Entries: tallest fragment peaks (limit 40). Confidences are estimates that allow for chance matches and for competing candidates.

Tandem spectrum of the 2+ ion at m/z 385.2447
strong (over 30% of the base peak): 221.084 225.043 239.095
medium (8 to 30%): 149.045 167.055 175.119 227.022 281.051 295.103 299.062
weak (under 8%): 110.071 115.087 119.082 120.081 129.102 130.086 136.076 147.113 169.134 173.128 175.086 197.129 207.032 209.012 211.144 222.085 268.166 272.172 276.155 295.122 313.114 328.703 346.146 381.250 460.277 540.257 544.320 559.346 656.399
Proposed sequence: LPVALEK (confidence 0.90)
Elemental formula: C36H64N8O10
Precursor mass error: +0.4 ppm
Matched intensity: 7%
Cleavages seen: 6 of 6
Neutral mass: 768.475 Da
Order not fixed by the main ion series: none
Peak assignments: 129.102: y_1-H2O, 130.086: y_1-NH3, 147.113: y_1, 211.144: b_2, 276.155: y_2, 328.703: y_6²⁺, 381.250: b_4, 460.277: y_4, 559.346: y_5, 656.399: y_6

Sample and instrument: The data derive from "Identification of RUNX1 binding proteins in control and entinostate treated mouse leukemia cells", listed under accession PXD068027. The sample derives from Mus musculus. Sample conditions: strain: CM+ leukemia cells (Cbfb+/56M, Mx1-Cre+), mixed C57BL/6;129S background; material: leukemia cells, nuclear lysate; health: acute myeloid leukemia; treatment: entinostat; time: 24 h; extract: anti-RUNX1 immunoprecipitation. Protein digestion was performed with trypsin. Note that the data were acquired on Orbitrap Fusion Lumos with HCD fragmentation.